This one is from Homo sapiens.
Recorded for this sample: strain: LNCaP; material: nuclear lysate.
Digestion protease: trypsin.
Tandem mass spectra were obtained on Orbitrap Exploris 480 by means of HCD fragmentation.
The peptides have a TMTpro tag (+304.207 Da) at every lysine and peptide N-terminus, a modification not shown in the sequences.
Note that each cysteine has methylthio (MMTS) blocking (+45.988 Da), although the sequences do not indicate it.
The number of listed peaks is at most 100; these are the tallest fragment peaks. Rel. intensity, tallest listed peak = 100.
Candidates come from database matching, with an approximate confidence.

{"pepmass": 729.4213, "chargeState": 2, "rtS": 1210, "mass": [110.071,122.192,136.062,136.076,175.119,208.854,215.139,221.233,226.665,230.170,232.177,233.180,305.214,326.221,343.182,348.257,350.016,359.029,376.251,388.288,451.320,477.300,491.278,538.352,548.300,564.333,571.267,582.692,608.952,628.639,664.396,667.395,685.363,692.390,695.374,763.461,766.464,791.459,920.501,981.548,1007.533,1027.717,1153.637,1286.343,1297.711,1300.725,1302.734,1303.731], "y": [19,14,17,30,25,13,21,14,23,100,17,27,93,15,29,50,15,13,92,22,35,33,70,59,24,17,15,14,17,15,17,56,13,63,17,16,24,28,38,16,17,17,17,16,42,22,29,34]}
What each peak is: y1 451.320; y2 538.352; y3 667.395; y4 766.464; y6 981.548; y6++ 491.278; b1 376.251; b2 477.300; b3 564.333; b4 692.390; b5 791.459; b6 920.501; b7 1007.533; a1 348.257; a4 664.396; a5 763.461; cleaved tag 305.214
Suggested sequence: ATSQVESK
Match probability: 0.99
Error: -7.0 ppm
Cleavages seen: 7 of 7
Protein's organism: Homo sapiens
Measured neutral mass: 1456.828 Da